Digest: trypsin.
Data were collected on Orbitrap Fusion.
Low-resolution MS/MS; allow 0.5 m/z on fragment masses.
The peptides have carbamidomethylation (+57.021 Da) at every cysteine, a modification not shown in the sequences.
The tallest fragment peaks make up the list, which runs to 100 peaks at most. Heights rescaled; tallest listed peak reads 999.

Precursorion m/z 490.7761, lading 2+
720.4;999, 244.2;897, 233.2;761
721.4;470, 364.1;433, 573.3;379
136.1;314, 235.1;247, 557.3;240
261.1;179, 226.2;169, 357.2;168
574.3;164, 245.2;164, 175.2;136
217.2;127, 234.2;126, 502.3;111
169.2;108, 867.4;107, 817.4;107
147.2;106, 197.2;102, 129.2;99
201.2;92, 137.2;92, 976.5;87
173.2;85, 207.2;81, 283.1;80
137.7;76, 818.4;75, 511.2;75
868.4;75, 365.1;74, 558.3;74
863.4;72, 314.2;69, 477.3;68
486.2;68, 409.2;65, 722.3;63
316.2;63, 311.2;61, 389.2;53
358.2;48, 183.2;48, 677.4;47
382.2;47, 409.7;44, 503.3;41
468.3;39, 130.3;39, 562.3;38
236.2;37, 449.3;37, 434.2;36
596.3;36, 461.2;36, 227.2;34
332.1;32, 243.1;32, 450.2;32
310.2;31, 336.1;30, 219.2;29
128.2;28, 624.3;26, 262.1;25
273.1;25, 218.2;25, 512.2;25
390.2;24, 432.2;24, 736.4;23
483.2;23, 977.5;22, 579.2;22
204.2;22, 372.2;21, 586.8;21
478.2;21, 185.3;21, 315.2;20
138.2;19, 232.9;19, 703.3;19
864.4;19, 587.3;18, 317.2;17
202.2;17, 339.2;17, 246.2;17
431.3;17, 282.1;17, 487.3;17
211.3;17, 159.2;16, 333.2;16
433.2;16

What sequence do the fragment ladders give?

Precursor neutral mass is 979.538 Da (m/z 490.7761, charge state 2+).

Series: y; read from: C-terminus; start: water plus a proton (19.018):
y1 147.2: +128.2 = K/Q
y2 244.2: +97.0 = P
y3 357.2: +113.0 = L/I
y4 486.2: +129.0 = E
y5 557.3: +71.1 = A
y6 720.4: +163.1 = Y
y7 867.4: +147.0 = F
Whole peptide (MH+) minus the last y ion: 113.1 = L/I

b ladder, read from the N-terminal end, beginning with a proton (1.007):
b2 261.1: +260.1 = possibly E + M, or F + L/I, or L/I + M(+15.99), or P + Y
b ion 624.3: +363.2 = residues not identified by this step
Spacing between the final b ion and MH+ minus water: 338.2 = residues not identified by this step

The matched peptide reads LFYAELPK and has a calculated mass of 979.538 Da. The mass differences alone cannot distinguish L from I or K from Q.

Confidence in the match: 99%
Peak labels:
136.1 → imm. Y
147.2 → y1+
226.2 → y2-H2O+
233.2 → a2+
243.1 → b2-H2O+
244.2 → y2+
261.1 → b2+
357.2 → y3+
358.2 → y3+ 13C
468.3 → y4-H2O+
477.3 → b4-H2O+
478.2 → b4-H2O+ 13C
486.2 → y4+
487.3 → y4+ 13C
557.3 → y5+
558.3 → y5+ 13C
596.3 → a5+
624.3 → b5+
720.4 → y6+
721.4 → y6+ 13C
867.4 → y7+
868.4 → y7+ 13C